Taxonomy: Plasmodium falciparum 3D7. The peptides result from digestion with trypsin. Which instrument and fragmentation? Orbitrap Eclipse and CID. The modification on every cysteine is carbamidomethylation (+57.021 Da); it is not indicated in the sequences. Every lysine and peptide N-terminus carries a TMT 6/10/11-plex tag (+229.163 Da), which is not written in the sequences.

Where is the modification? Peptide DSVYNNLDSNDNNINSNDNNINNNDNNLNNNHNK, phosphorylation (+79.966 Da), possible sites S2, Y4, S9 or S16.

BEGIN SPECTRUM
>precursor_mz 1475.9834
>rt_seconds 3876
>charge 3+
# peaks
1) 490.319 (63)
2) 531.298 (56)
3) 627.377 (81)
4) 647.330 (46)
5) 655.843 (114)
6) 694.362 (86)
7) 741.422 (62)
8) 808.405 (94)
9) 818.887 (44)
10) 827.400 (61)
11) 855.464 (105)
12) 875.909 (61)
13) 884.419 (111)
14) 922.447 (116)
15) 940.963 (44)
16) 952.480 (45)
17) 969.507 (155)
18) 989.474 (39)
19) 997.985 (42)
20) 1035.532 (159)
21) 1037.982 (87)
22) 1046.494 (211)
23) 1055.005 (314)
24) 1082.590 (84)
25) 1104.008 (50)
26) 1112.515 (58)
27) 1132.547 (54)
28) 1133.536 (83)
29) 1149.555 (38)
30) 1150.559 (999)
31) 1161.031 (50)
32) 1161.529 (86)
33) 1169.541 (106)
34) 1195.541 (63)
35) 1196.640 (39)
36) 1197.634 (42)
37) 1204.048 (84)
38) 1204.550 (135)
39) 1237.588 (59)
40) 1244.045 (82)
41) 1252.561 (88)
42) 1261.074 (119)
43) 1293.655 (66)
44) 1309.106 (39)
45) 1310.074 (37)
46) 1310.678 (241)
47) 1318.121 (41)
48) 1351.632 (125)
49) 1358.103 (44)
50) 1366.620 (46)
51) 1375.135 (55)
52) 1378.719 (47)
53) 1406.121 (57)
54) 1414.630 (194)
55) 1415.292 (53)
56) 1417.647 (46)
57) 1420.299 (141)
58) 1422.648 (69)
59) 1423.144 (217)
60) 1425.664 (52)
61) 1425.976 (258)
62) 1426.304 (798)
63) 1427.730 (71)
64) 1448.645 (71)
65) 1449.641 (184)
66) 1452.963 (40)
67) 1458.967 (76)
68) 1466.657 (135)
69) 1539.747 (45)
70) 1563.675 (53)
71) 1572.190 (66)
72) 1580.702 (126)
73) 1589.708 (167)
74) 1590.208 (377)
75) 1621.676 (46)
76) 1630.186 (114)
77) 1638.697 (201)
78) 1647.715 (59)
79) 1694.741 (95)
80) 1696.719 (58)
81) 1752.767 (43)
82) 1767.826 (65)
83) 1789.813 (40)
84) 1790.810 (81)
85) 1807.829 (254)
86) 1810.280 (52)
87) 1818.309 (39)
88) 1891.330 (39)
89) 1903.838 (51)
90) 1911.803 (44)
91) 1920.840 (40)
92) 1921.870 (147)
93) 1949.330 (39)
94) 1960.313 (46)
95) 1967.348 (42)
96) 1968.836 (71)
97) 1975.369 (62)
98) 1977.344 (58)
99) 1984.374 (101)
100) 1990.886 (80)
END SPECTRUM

Localization to S16 is in line with b11 at 1466.657, b14 at 1807.829 and b15 at 1921.870; localization to S9 is not. When tested against b8 at 1150.559, y26 2+ at 1638.697 and b14 at 1807.829, the placement at S16 holds and the placement at Y4 does not. b8 at 1150.559, y26 2+ at 1638.697 and b14 at 1807.829 will fit S16 but will not fit S2. It is on S16, making the peptide DSVYNNLDSNDNNINS(+79.97)NDNNINNNDNNLNNNHNK.

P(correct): 99%
Fragment matches: {"490.32": "y2", "531.30": "b3", "627.38": "y3", "647.33": "y9-NH3 2+", "655.84": "y9 2+", "694.36": "b4", "741.42": "y4", "808.41": "b5", "818.89": "y12-NH3 2+", "827.40": "y12 2+", "855.46": "y5", "875.91": "y13-NH3 2+", "884.42": "y13 2+", "922.45": "b6", "940.96": "y14 2+", "952.48": "y6-NH3", "969.51": "y6", "989.47": "y15-NH3 2+", "997.99": "y15 2+", "1035.53": "b7", "1046.49": "y16-NH3 2+", "1055.01": "y16 2+", "1082.59": "y7", "1104.01": "y17-NH3 2+", "1112.52": "y17 2+", "1132.55": "b8-H2O", "1133.54": "b8-NH3", "1150.56": "b8", "1161.03": "y18-NH3 2+", "1161.53": "y18-NH3 2+ isotope", "1169.54": "y18 2+", "1196.64": "y8", "1197.63": "y8 isotope", "1204.05": "y19-H3PO4 2+", "1204.55": "y19-H3PO4 2+ isotope", "1237.59": "b9", "1244.05": "y19-H2O 2+", "1261.07": "y20-H3PO4 2+", "1293.66": "y9-NH3", "1310.68": "y9", "1351.63": "b10", "1414.63": "y22-H2O 2+", "1448.65": "b11-H2O", "1449.64": "b11-NH3", "1466.66": "b11", "1539.75": "y11", "1563.68": "b12-NH3", "1580.70": "b12", "1589.71": "y26-H3PO4 2+", "1590.21": "y26-H3PO4 2+ isotope", "1630.19": "y26-NH3 2+", "1638.70": "y26 2+", "1694.74": "b13", "1752.77": "y28 2+", "1767.83": "y13", "1789.81": "b14-H2O", "1790.81": "b14-NH3", "1807.83": "b14", "1921.87": "b15", "1960.31": "b32-NH3 2+", "1990.89": "b16-H3PO4"}